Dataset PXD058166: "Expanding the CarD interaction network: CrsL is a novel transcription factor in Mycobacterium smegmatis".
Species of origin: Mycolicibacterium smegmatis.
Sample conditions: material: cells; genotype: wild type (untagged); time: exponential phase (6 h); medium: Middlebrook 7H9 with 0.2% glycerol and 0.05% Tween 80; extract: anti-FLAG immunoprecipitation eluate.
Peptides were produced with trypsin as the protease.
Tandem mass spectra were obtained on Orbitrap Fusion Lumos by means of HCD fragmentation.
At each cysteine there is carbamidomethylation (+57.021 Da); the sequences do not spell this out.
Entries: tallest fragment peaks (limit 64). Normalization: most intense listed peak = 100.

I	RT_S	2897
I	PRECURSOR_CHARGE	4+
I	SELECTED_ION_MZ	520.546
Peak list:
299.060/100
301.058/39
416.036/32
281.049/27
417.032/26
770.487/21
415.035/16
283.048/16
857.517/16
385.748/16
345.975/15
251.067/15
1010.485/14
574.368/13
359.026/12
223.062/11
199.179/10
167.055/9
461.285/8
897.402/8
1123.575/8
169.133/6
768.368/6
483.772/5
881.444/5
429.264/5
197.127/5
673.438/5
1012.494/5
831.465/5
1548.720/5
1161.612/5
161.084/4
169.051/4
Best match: ILDRLYGYEVSPVLWKK [very likely]
Molecular formula: C100H155N23O25 | Monoisotopic mass: 2078.1564 Da | Explained intensity: 22% | Protein match: DNA topoisomerase 1 (topA, A0R5D9) | Position in protein: 166-182 | Species: Mycolicibacterium smegmatis | Neutral mass: 2078.155 Da | Stretches of unproven order: I1-G7, Y8-E9, W15-K17
Peak identities:
m/z 199.179: a2
m/z 385.748: y6++
m/z 429.264: y7++
m/z 461.285: y3
m/z 574.368: y4
m/z 673.438: y5
m/z 770.487: y6
m/z 831.465: b7
m/z 857.517: y7
m/z 1123.575: b9